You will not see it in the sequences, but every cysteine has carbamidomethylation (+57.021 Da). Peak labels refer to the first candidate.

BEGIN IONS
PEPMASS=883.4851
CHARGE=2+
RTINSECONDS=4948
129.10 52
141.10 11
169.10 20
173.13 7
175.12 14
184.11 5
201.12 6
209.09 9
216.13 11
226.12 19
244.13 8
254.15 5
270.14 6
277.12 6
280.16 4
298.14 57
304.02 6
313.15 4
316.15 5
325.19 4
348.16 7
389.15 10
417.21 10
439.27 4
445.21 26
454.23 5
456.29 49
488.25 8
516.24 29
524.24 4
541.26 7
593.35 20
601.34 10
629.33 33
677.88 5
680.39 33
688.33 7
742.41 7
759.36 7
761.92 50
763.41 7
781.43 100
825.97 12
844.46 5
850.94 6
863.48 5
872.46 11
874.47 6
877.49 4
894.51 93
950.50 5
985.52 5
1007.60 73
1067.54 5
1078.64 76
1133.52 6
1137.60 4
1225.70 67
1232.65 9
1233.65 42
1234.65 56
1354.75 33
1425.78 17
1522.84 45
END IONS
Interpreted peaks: 175.12 [y_1]; 456.29 [y_4]; 593.35 [y_5]; 680.39 [y_6]; 781.43 [y_7]; 894.51 [y_8]; 1007.60 [y_9]; 1078.64 [y_10]; 1225.70 [y_11]; 1354.75 [y_12]; 677.88 [y_12(2+)]; 1425.78 [y_13]; 1522.84 [y_14]; 761.92 [y_14(2+)]; 825.97 [y_15(2+)]; 244.13 [b_2]; 541.26 [b_5]; 688.33 [b_6]; 759.36 [b_7]; 872.46 [b_8]; 985.52 [b_9]; 439.27 [y_4-NH3]; 763.41 [y_7-H2O]; 877.49 [y_8-NH3]; 226.12 [b_2-H2O]; 524.24 [b_5-NH3]; 216.13 [a_2]; 844.46 [a_8]; 874.47 [prec-H2O(2+)]; 141.10 [int(PA-CO)]; 169.10 [int(PA)]; 277.12 [int(EF)]; 298.14 [int(PAE)]; 348.16 [int(AEF)]; 445.21 [int(PAEF)]; 516.24 [int(PAEFA)]; 629.33 [int(PAEFAL)]
Rank 1: DKPAEFALITSHPALR
Estimated confidence: 0.99
Mass error: +1.9 ppm; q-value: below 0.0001; From protein: Biotin sulfoxide reductase (bisC, A0AAI8MPH3); Protein positions: 680-695; Species: Helicobacter cinaedi; Neutral mass: 1764.956 Da

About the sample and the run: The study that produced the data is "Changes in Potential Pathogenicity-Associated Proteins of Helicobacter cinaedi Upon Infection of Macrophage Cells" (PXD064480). Sample: Helicobacter cinaedi CCUG 18818 = ATCC BAA-847. Proteolytic enzyme: trypsin. MS instrument: Q Exactive HF.